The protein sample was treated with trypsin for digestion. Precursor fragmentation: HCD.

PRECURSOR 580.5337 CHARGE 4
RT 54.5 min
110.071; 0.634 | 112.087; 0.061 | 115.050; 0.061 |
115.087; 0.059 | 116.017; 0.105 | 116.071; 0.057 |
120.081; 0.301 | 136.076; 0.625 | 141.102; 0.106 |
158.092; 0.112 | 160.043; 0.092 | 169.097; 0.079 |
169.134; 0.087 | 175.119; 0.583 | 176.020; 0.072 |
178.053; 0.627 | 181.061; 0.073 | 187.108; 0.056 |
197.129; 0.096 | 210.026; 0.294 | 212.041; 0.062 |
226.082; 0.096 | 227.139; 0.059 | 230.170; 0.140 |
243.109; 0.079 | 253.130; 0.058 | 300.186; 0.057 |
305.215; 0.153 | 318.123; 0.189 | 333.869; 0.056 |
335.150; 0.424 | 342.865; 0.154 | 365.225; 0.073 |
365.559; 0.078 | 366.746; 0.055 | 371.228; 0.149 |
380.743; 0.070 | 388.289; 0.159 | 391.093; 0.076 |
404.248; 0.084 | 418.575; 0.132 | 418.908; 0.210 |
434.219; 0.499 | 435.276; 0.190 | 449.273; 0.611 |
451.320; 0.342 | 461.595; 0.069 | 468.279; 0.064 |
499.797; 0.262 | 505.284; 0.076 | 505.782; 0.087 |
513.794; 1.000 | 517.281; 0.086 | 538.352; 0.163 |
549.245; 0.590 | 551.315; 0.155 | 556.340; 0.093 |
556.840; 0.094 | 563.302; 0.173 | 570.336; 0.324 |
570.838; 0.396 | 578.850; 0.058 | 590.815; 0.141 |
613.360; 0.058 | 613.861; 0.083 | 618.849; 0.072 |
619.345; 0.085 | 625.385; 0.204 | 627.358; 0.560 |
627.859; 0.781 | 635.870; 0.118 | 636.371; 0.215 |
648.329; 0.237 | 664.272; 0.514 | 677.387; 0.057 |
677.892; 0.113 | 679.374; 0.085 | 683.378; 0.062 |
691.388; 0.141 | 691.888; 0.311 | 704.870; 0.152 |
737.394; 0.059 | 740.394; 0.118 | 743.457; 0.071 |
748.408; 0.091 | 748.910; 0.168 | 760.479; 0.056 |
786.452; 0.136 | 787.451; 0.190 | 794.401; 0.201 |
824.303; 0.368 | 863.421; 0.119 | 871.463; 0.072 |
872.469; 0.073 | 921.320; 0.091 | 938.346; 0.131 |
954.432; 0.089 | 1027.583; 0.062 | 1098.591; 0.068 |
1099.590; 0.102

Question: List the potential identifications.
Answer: {"[TMTpro]-RWLHEINQNC[Carbamidomethyl]DDVC[Carbamidomethyl]R": 0.99}

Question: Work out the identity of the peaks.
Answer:
| m/z | ion |
|---|---|
| 513.794 | b5^2 |
| 627.859 | b7^2 iso1 |
| 110.071 | imm(H) |
| 449.273 | b4^2 |
| 549.245 | y4 |
| 175.119 | y1 |
| 627.358 | b7^2 |
| 664.272 | y5 |
| 434.219 | y3 |
| 335.150 | y2 |
| 570.838 | b6^2 iso1 |
| 824.303 | y6 |
| 570.336 | b6^2 |
| 318.123 | y2-NH3 |
| 342.865 | b5^3 |
| 305.215 | tag ion |
| 691.388 | b8^2 |
| 418.575 | b7^3 |
| 938.346 | y7 |
| 158.092 | y1-NH3 |
| 921.320 | y7-NH3 |
| 748.408 | b9^2 |
| 505.782 | b5-NH3^2 iso1 |
| 243.109 | int. NQ |
| 505.284 | b5-NH3^2 |
| 391.093 | int. C[Carbamidomethyl]DD |
| 618.849 | b7-NH3^2 |
| 743.457 | b3-NH3 |
| 380.743 | b3^2 |
| 112.087 | imm(R-NH3) |
| 760.479 | b3 |

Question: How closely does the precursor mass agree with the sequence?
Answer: Theory gives m/z 580.5315; the error is then +3.8 ppm.